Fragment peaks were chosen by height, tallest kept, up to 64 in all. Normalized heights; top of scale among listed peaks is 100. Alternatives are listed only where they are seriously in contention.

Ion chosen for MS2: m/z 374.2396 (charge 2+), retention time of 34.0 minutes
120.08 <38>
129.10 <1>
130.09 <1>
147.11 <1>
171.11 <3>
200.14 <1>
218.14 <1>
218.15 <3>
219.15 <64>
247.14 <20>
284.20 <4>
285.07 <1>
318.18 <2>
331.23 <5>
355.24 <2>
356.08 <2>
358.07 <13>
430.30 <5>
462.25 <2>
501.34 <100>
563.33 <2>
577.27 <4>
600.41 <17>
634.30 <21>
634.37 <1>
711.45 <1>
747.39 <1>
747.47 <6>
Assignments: [(501.34, "y5"), (219.15, "a2"), (120.08, "immonium F"), (247.14, "b2"), (600.41, "y6"), (747.47, "precursor"), (430.30, "y4"), (331.23, "y3"), (284.20, "internal AVL"), (171.11, "internal VA"), (318.18, "b3"), (147.11, "y1"), (130.09, "y1-17")]
Possible identities:
- FVAVLAK - 0.99
PTMs: none | Molecular formula: C37H62N8O8 | Backbone bonds with an ion: 5 of 6 | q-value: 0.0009 | Source protein: Sulfhydryl oxidase (QSOX1, H2Q0P8) | Neutral mass: 746.465 Da | Order taken from the database: L5-A6

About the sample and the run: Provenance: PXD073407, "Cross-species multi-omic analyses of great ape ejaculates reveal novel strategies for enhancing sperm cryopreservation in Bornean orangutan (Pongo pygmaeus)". Species listed for the study: Pan troglodytes and Pongo pygmaeus. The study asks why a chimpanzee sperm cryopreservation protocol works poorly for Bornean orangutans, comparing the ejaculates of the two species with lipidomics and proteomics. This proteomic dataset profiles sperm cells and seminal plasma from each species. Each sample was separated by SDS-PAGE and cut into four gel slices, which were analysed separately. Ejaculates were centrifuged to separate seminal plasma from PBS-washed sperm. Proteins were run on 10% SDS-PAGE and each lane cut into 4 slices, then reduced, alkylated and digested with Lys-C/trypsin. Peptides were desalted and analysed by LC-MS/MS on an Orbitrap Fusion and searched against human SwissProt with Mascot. Recorded for this sample: material: seminal plasma. Protein cleavage by trypsin. Instrument | Orbitrap Fusion.